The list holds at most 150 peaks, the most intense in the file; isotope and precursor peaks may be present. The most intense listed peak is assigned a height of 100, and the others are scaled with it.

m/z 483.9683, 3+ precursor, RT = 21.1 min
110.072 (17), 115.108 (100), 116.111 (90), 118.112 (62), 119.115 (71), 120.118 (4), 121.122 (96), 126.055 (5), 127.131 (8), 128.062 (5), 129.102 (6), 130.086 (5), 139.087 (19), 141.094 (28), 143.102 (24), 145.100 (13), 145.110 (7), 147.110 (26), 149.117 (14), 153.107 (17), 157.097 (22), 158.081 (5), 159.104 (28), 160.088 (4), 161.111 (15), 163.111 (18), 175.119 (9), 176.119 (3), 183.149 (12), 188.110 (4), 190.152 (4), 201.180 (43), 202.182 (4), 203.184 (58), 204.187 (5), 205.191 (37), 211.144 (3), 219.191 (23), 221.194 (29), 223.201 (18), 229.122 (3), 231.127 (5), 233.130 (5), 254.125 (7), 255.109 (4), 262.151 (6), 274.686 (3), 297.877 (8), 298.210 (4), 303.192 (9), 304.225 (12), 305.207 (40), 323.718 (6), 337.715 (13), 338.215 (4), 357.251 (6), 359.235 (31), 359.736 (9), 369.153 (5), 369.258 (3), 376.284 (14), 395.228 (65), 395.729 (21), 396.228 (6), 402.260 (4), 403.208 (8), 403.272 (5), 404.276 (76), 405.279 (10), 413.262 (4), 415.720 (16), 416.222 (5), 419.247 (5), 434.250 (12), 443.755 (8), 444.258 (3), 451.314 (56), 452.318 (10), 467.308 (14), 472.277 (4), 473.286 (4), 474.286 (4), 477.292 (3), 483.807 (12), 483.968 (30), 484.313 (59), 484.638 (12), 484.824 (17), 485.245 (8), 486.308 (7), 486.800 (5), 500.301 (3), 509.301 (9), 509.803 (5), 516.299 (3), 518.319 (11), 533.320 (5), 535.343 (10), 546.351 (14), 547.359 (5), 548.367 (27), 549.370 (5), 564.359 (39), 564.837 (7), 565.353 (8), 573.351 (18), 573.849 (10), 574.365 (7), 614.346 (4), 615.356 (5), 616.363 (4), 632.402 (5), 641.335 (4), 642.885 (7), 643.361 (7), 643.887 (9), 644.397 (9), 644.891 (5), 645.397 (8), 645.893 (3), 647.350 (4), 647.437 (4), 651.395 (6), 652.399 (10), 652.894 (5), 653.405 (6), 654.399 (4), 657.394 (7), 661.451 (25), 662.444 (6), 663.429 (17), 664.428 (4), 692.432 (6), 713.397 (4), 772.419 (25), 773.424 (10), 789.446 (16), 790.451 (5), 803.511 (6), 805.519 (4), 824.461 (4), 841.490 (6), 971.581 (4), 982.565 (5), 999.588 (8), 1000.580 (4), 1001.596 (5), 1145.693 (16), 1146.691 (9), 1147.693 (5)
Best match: (itraq8)-VNRDPIK(itraq8) (prob. 98%)
Formula: C50[13C]14H112N18[15N]2O17
Monoisotopic mass: 1448.8925 Da
Precursor mass error: -6.5 ppm
Fragment matches: 451.314 = y1 | 661.451 = y3 | 404.276 = b1 | 518.319 = b2 | 337.715 = b3++ | 789.446 = b4 | 395.228 = b4++ | 443.755 = b5++ | 999.588 = b6 | 500.301 = b6++ | 657.394 = b3-NH3 | 772.419 = b4-NH3 | 982.565 = b6-NH3 | 376.284 = a1 | 483.968 = precursor+++ | 115.108 = reporter ion | 116.111 = reporter ion | 118.112 = reporter ion | 119.115 = reporter ion | 120.118 = reporter ion | 121.122 = reporter ion | 338.215 = b3++ isotope | 395.729 = b4++ isotope | 396.228 = b4++ 2nd isotope | 405.279 = b1 isotope | 444.258 = b5++ isotope | 452.318 = y1 isotope | 773.424 = b4-NH3 isotope | 790.451 = b4 isotope

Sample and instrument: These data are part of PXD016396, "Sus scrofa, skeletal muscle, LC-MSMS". This one is from Sus scrofa domesticus. Conditions of this sample: run type: fraction series; strain: Duroc x Landrace x Large White crossbred; material: longissimus dorsi skeletal muscle; multiplexed diets: control (1.31% lysine), lysine deficiency (0.83% lysine), lysine rescue, pooled reference; fraction: 12. Digestion of the proteins employed trypsin. Spectra were acquired by HCD fragmentation; the instrument was Orbitrap Fusion.